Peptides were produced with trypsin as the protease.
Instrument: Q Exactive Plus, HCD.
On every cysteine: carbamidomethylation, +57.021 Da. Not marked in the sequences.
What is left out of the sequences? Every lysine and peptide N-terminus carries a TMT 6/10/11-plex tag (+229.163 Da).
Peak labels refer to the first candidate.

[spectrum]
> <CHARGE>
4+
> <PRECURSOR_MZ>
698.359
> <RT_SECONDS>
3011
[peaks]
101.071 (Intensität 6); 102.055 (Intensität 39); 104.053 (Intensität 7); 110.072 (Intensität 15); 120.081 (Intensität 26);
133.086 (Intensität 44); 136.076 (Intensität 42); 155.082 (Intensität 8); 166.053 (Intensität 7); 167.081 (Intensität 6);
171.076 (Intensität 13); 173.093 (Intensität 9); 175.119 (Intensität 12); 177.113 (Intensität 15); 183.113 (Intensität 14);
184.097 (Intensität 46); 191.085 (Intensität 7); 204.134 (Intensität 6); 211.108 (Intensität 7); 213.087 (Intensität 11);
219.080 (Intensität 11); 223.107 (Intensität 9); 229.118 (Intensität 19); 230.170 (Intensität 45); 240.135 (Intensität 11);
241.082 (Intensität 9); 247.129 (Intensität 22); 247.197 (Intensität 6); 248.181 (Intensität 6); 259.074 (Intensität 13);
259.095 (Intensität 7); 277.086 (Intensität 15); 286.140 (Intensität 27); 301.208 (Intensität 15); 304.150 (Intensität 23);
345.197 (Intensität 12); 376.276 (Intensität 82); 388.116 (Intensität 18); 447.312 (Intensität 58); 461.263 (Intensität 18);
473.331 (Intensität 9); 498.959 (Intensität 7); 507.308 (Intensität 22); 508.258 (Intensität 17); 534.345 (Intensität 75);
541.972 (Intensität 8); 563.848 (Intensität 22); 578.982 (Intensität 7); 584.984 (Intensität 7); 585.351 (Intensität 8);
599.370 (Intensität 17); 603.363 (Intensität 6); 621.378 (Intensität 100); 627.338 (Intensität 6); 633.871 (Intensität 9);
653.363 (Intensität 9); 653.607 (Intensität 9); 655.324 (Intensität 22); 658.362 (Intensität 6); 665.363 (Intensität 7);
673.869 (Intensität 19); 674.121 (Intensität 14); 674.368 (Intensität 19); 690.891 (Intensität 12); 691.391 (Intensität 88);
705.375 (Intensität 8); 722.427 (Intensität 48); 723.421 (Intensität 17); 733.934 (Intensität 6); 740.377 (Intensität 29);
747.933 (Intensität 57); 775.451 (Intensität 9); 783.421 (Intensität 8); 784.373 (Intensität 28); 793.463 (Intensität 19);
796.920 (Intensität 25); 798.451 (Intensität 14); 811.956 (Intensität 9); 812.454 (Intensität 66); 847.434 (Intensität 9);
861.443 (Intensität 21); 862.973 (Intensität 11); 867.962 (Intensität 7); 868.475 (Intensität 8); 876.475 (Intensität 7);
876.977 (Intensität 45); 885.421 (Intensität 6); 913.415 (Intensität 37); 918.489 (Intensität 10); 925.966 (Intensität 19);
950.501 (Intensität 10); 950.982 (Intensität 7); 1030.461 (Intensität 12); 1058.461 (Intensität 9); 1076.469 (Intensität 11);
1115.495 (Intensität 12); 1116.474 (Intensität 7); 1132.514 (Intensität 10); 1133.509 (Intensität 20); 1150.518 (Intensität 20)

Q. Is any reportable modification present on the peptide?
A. Yes, the peptide carries phosphorylation on S8 and oxidation on M13.

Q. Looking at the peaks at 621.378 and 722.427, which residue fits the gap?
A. Taking the difference yields 101.049, in agreement with threonine (T), residue mass 101.048.

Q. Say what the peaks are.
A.
y(4)	621.378
b(9)-H3PO4++	691.391
y(1)	376.276
y(3)	534.345
b(11)-H3PO4++	812.454
y(2)	447.312
b(10)-H3PO4++	747.933
y(5)	722.427
whole tag	230.170
b(12)-H3PO4++	876.977
Imm-E	102.055
b(9)++	740.377
b(10)++	796.920
b(6)++	563.848
b(5)++	507.308
b(11)++	861.443
y(6)	793.463
b(12)++	925.966
prec-H3PO4++++ iso2	674.368
prec-H3PO4++++	673.869
int DL	229.118
b(7)++	599.370
int EM[Oxidation]	277.086
b(1)	301.208
prec-H3PO4++++ iso1	674.121
int EM[Oxidation]-H2O	259.074
int M[Oxidation]A	219.080
b(13)-H3PO4++	950.501
int EE-H2O	241.082
y(6)-H2O	775.451
b(8)-H3PO4++	633.871
int AT	173.093
int AT-H2O	155.082
int M[Oxidation]A-CO	191.085
Imm-M	104.053
int EE	259.095
y(4)-H2O	603.363

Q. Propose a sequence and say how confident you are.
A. APKEELAS[Phospho]DLEEM[Oxidation]ATSSAK
How sure: confident